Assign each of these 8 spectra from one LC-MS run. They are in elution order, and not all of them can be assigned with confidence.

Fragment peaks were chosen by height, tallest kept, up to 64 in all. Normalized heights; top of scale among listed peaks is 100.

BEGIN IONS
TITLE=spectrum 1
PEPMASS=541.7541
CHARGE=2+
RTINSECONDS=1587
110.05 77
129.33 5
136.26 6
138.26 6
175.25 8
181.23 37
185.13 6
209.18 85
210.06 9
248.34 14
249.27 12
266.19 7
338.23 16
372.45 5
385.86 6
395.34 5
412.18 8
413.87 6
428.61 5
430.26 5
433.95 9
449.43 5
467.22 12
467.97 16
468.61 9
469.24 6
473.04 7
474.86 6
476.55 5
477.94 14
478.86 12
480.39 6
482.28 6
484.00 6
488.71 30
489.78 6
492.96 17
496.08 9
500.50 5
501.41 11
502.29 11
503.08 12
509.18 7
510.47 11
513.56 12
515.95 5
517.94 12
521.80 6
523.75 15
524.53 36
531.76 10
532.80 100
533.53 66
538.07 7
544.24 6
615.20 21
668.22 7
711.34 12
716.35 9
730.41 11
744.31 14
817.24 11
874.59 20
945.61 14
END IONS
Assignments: 175.25 y1; 430.26 y4; 501.41 y5; 615.20 y6; 730.41 y7; 817.24 y8; 874.59 y9; 945.61 y10; 209.18 b2; 266.19 b3; 467.97 b5; 412.18 y4-H2O; 181.23 a2; 532.80 precursor-H2O++; 533.53 precursor-NH3++
Peptide call: HAGSDNATGPR
Assignment confidence: 99%
Not ruled out: none
Mods: none; Precursor error: +3.3 ppm; Intensity explained: 44%; Species: Mus musculus; Measured neutral mass: 1081.494 Da

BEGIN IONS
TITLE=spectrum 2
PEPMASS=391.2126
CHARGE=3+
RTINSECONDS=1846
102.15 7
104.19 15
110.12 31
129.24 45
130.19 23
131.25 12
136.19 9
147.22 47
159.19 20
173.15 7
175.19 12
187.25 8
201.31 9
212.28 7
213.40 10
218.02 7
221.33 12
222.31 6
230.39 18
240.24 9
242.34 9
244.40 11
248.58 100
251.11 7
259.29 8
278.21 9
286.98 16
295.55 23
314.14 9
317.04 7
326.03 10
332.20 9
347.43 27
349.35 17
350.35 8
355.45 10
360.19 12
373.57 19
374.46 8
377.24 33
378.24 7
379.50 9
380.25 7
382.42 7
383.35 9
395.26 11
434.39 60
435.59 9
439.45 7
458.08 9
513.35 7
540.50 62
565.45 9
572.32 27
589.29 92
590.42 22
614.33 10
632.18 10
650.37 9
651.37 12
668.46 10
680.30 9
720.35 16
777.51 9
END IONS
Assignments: 147.22 y1; 347.43 b3; 434.39 b4; 218.02 b4++; 565.45 b5; 383.35 b7++; 129.24 y1-H2O; 242.34 b2-H2O; 104.19 immonium M; 435.59 b4 13C
Peptide call: KMSSMSLLFK
Assignment confidence: 55%
Not ruled out: TGKFSM(+15.99)EVKK via the M+1 peak 10%
Measured neutral mass: 1170.616 Da

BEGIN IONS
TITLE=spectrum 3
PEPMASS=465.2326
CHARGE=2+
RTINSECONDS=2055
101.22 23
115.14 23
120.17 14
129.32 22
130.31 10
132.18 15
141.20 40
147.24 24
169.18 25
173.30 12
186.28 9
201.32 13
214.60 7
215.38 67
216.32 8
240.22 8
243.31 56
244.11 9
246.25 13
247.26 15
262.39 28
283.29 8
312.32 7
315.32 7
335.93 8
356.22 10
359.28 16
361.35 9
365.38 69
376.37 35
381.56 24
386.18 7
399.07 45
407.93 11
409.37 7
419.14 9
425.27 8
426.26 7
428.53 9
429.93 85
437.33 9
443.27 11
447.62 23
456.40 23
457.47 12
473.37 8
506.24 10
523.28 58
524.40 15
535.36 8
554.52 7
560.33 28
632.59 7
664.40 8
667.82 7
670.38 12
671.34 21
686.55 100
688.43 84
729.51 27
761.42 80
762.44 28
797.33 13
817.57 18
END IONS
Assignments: 147.24 y1; 315.32 y3; 428.53 y4; 686.55 y6; 129.32 y1-H2O; 356.22 b3-NH3; 456.40 precursor-H2O++
Peptide call: ENEEIAPK
Assignment confidence: 85%
Not ruled out: NEEEIAPK 5%
Mods: none; Precursor error: +0.5 ppm; Intensity explained: 14%; Species: Mus musculus; Measured neutral mass: 928.451 Da

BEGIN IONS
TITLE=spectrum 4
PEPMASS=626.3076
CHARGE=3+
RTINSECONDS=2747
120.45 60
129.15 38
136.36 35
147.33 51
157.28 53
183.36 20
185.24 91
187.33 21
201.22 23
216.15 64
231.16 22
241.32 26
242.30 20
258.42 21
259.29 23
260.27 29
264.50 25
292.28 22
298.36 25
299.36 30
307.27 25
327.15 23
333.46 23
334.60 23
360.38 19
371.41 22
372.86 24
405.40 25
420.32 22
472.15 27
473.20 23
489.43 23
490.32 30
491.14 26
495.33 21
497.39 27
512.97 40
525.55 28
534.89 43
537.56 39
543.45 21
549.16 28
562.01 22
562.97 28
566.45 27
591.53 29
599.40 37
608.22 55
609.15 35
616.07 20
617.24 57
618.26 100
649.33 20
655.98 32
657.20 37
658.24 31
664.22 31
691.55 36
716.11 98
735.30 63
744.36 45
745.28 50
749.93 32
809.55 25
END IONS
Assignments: 147.33 y1; 260.27 y2; 420.32 y3; 534.89 y8++; 495.33 b4; 809.55 b13++; 129.15 y1-H2O; 405.40 b7++ or b10+++; 664.22 y5 or b11++; 136.36 immonium Y
Peptide call: ESDYARSKEFLMC(+57.02)LK
Assignment confidence: 45%
Not ruled out: none
Measured neutral mass: 1875.901 Da

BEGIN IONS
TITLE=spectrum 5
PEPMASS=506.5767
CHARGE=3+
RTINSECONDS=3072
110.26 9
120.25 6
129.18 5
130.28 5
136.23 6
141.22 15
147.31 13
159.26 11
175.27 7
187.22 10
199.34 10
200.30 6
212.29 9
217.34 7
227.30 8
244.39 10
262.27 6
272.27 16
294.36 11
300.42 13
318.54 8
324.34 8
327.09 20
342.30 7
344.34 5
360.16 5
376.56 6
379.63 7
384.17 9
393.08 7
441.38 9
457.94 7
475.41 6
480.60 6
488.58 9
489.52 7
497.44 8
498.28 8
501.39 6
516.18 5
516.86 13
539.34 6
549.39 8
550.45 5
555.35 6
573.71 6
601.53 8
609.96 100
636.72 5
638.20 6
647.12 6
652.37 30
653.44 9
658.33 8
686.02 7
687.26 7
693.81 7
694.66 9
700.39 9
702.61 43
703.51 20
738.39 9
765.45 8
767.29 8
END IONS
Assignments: 147.31 y1; 294.36 y2; 376.56 y6++; 638.20 y11++; 244.39 b2; 227.30 b2-NH3
Peptide call: QDLPLAEDLDNM(+15.99)K
Assignment confidence: 90%
Not ruled out: none
Mods: oxidation on M12; Precursor error: +0.2 ppm; Intensity explained: 8%; Species: Mus musculus; Measured neutral mass: 1516.708 Da

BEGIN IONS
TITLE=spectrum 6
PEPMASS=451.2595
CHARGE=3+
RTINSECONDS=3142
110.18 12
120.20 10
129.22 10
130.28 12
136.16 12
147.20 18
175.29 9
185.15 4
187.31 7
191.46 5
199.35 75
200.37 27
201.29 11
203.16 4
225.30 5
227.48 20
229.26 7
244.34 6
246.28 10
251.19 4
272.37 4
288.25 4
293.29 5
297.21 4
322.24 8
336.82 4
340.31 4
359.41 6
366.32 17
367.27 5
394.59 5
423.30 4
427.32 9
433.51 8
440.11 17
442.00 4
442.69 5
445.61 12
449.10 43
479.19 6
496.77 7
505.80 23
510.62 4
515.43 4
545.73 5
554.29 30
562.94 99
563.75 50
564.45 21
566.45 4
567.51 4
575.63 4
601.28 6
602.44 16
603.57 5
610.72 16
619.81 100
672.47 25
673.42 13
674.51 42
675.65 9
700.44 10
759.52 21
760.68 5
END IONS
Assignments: 147.20 y1; 246.28 y2; 602.44 y5; 619.81 y11++; 340.31 b6++; 129.22 y1-H2O; 229.26 y2-NH3; 199.35 a2; 554.29 b10++ or y10-H2O++; 445.61 precursor-H2O+++; 120.20 immonium F
Peptide call: LLM(+15.99)TFGADLKVK
Assignment confidence: 90%
Not ruled out: none
Mods: oxidation on M3; Precursor error: -1.1 ppm; Intensity explained: 30%; Species: Mus musculus; Measured neutral mass: 1350.757 Da

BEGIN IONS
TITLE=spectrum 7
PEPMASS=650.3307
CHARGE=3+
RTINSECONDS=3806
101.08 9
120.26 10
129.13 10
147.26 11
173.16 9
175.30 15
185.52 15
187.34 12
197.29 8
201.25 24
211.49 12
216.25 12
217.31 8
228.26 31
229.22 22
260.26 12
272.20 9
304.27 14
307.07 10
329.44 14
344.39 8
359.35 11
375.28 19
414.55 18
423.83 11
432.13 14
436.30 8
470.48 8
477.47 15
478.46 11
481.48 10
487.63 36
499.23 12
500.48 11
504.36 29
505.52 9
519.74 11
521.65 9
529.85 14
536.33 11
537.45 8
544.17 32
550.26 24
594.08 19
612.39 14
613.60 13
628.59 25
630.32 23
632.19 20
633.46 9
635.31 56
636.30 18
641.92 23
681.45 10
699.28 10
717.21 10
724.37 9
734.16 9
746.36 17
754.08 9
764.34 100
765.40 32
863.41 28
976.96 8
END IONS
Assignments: 175.30 y1; 304.27 y2; 375.28 y3; 504.36 y4; 635.31 y5; 764.34 y6; 863.41 y7; 228.26 b2; 329.44 b3; 630.32 b6; 487.63 b9++; 544.17 b10++; 746.36 y6-H2O; 499.23 b5-H2O; 612.39 b6-H2O; 717.21 y12++ or b7; 505.52 y4 13C; 636.30 y5 13C; 765.40 y6 13C
Peptide call: VQTSTLSQQLVEMEAER
Assignment confidence: 99%
Not ruled out: none
Mods: none; Precursor error: +6.7 ppm; Intensity explained: 48%; Species: Mus musculus; Measured neutral mass: 1947.970 Da

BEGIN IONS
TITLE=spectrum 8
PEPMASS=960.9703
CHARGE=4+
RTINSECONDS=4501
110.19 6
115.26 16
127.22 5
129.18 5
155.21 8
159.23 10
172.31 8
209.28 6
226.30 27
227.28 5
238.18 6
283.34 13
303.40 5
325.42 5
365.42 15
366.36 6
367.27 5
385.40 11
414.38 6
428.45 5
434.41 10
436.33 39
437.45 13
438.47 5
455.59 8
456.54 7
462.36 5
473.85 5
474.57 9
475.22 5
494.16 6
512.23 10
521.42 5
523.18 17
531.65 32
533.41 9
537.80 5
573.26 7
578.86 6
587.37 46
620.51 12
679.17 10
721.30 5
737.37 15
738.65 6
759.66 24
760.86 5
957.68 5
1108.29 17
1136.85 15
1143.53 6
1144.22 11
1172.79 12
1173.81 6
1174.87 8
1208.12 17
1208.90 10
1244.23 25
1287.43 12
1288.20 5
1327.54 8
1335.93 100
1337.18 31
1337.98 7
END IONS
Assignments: 434.41 y4; 620.51 y6; 1143.53 y20++; 365.42 b3; 436.33 b4; 759.66 b7; 474.57 b9++; 523.18 b10++; 1172.79 b11; 679.17 b13++; 1136.85 b31+++; 129.18 y1-H2O; 533.41 y5 or b5; 110.19 immonium H; 159.23 immonium W; 437.45 b4 13C; 760.86 b7 13C; 1173.81 b11 13C
Peptide call: VQHAPPEMGPQPSAEASWQFFMSDKPLNLSVSLSK
Assignment confidence: 90%
Not ruled out: none
Mods: none; Precursor error: -3.4 ppm; Intensity explained: 28%; Species: Mus musculus; Measured neutral mass: 3839.852 Da

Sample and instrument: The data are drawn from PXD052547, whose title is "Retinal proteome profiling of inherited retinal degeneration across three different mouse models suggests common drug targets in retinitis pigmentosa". The specimen is from Mus musculus. The study profiles the retinal proteome of three inherited retinal degeneration mouse models (rd10, RhoP23H/WT and Rpe65 knockout) against age- and sex-matched wild-type mice to find shared disease pathways and drug targets in retinitis pigmentosa. Cohorts were raised at two institutions and measured in three facilities with data-dependent or data-independent acquisition. The runs here are P23H heterozygous retinas from one data-dependent acquisition cohort. Experimental condition: material: retina; genotype: RhoP23H/WT heterozygous; health: retinitis pigmentosa model (autosomal dominant). Enzymatic digestion was performed using trypsin. The instrument in this experiment was Orbitrap Fusion Lumos; ions were fragmented by HCD. Expect fragment mass errors of up to 0.5 m/z.